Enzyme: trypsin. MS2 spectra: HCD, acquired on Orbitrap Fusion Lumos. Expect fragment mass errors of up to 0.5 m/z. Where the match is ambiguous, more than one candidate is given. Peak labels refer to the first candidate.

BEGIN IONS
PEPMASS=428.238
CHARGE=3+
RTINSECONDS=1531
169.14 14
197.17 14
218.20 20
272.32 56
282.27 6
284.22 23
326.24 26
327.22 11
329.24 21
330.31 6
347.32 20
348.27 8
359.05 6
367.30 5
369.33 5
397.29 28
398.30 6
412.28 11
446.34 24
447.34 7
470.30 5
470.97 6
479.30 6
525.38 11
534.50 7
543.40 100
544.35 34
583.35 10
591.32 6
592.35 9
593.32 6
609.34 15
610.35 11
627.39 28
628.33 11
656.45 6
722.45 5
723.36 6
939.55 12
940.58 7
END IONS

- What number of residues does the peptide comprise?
  Residues: 12.

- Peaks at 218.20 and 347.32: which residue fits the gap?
  That is a gap of 129.12, so it matches glutamate (E) (residue mass 129.04).

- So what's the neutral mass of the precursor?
  Result 1281.692 Da; calc: (m/z − 1.00728) × 3.

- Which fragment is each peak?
  218.20: y2
272.32: y5(2+)
326.24: b3-H2O
347.32: y3
446.34: y4
447.34: y4 13C
525.38: y5-H2O or y10-H2O(2+)
534.50: y10(2+)
543.40: y5
544.35: y5 13C
609.34: b6-H2O
627.39: b6
628.33: b6 13C
656.45: y6
722.45: b7-H2O
939.55: y9
940.58: y9 13C

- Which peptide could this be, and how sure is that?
  #1 NTKPGELPVEAK (prob. 99%)

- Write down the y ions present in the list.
  y2, y3, y4, y5, y6, y9 and y10.

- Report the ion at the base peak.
  The signal at m/z 543.40 is annotated y5: the last 5 residues (PVEAK), charge 1+.

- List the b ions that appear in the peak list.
  b6.

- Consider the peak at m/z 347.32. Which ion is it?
  The signal at m/z 347.32 corresponds to y3, namely the last 3 residues (EAK), charge 1+.